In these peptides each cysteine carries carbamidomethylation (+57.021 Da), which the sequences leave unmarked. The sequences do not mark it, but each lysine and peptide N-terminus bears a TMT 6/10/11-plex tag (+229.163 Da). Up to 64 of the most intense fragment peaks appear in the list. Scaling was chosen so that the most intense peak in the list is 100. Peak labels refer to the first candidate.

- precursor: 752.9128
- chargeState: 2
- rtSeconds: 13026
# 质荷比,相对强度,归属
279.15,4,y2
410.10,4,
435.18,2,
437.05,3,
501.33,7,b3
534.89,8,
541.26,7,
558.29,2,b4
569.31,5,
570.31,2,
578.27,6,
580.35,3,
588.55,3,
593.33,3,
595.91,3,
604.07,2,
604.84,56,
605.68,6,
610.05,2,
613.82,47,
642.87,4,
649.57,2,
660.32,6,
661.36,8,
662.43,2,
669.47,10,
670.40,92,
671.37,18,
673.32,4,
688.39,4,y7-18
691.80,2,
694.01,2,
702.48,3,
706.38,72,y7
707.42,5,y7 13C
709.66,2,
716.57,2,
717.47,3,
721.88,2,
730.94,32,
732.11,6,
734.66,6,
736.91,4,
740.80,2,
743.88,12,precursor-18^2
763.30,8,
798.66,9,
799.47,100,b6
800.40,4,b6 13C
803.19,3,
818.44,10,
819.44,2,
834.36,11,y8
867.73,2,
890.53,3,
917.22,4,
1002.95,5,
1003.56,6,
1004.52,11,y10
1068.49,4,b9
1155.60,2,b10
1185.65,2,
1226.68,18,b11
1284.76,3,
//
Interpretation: GTIGLQPGDSALF (near certain)
Modifications: only the fixed ones | Elemental formula: C65[13C]4H110N15[15N]O21 | Error: -1.7 ppm | Intensity explained: 37% | Bonds covered: 7 of 12 | Protein: UDP-glucose:glycoprotein glucosyltransferase 1 (Uggt1, Q9JLA3) | Location: 382-394 | Organism: Rattus norvegicus | Precursor neutral mass: 1503.811 Da | Cleavage: one end was not made by the enzyme

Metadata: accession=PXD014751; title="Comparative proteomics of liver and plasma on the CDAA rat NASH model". Taxonomy: Rattus norvegicus. Conditions of this sample: strain: Han Wistar (RjHan:WI); time: 12 weeks on diet; diet: CDAA and CSAA animals mixed in one TMT plex. Digestion was done with trypsin. Instrument: Orbitrap Fusion Lumos, CID. Expect fragment mass errors of up to 0.5 m/z.